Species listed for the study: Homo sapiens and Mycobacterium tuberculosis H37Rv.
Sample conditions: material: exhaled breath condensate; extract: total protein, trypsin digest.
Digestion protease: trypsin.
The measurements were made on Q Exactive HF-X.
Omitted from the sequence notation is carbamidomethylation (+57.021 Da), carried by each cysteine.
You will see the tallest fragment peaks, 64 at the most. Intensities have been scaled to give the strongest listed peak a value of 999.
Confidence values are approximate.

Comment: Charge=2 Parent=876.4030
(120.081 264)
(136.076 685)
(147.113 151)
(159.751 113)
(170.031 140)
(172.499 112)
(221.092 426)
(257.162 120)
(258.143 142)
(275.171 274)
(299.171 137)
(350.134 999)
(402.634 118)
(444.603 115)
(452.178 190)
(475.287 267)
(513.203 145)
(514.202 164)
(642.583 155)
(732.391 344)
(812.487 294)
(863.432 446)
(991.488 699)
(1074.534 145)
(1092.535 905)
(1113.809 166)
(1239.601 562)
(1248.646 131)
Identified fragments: 147.113 = y1+ +K, 275.171 = y2+ +Q, 475.287 = y4+ +SI, 732.391 = y7+ +GAE, 863.432 = y8+ +M, 991.488 = y10+ +GA, 1092.535 = y11+ +T, 1239.601 = y12+ +F, 221.092 = b2+ +YG, 350.134 = b3+ +E, 513.203 = b4+ +Y, 257.162 = y2-H2O+, 258.143 = y2-NH3+, 1074.534 = y11-H2O+, 120.081 = immonium F, 136.076 = immonium Y
Proposed sequence: YGEYFTGAMGAESIQK
Confidence in the match: firm, 99%
Also possible: none close
Modifications: none
Error: +2.4 ppm
Source protein: DNA-directed RNA polymerase subunit beta' (rpoC, P9WGY7)
Neutral mass: 1750.791 Da